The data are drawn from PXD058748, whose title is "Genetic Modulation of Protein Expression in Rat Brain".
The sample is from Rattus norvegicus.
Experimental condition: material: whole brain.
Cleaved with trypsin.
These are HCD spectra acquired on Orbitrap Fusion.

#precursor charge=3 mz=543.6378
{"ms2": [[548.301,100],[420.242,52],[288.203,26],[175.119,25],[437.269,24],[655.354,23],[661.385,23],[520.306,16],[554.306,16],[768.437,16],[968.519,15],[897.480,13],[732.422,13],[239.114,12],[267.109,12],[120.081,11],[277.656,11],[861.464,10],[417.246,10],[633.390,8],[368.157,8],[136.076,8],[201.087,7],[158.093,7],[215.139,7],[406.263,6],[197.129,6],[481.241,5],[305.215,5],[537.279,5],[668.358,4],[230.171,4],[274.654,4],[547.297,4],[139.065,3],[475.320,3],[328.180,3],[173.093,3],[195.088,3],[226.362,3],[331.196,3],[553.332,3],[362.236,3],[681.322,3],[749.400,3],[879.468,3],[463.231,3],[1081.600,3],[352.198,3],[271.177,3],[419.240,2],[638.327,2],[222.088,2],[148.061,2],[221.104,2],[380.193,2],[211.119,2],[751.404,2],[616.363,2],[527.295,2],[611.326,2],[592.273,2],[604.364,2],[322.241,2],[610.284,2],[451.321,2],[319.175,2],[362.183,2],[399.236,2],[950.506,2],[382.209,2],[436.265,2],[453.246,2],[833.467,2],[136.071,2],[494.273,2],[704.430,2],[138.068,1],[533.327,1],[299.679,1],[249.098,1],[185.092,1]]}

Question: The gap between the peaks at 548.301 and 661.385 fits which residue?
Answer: The peaks are 113.084 apart, matching leucine or isoleucine (L/I) with residue mass 113.084.

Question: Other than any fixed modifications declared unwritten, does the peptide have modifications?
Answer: Yes, as follows: a TMTpro tag on the N-terminus.

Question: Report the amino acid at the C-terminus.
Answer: R = arginine.

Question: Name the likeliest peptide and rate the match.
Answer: (+304.21)-DQIAELTHELR, 99%

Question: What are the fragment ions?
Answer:
  175.119 y1
  288.203 y2
  417.246 y3
  554.306 y4
  277.656 y4(2+)
  655.354 y5
  328.180 y5(2+)
  768.437 y6
  897.480 y7
  968.519 y8
  1081.600 y9
  420.242 b1
  548.301 b2
  661.385 b3
  732.422 b4
  861.464 b5
  158.093 y1-NH3
  271.177 y2-NH3
  399.236 y3-H2O
  537.279 y4-NH3
  638.327 y5-NH3
  319.175 y5-H2O(2+)
  751.404 y6-NH3
  879.468 y7-H2O
  950.506 y8-H2O
  520.306 a2
  633.390 a3
  704.430 a4
  833.467 a5
  173.093 int(AE-CO)
  197.129 int(LT-H2O)
  201.087 int(AE)
  211.119 int(TH-CO)
  215.139 int(LT)
  221.104 int(TH-H2O)
  239.114 int(TH)
  249.098 int(HE-H2O)
  267.109 int(HE)
  352.198 int(LTH)
  362.183 int(HEL-H2O)
  368.157 int(THE)
  380.193 int(HEL)
  481.241 int(ELTH)
  305.215 cleaved tag

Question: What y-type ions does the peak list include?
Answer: y1, y2, y3, y4, y5, y6, y7, y8 and y9.

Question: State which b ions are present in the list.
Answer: b1, b2, b3, b4 and b5.

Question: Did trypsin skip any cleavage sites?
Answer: No missed cleavages.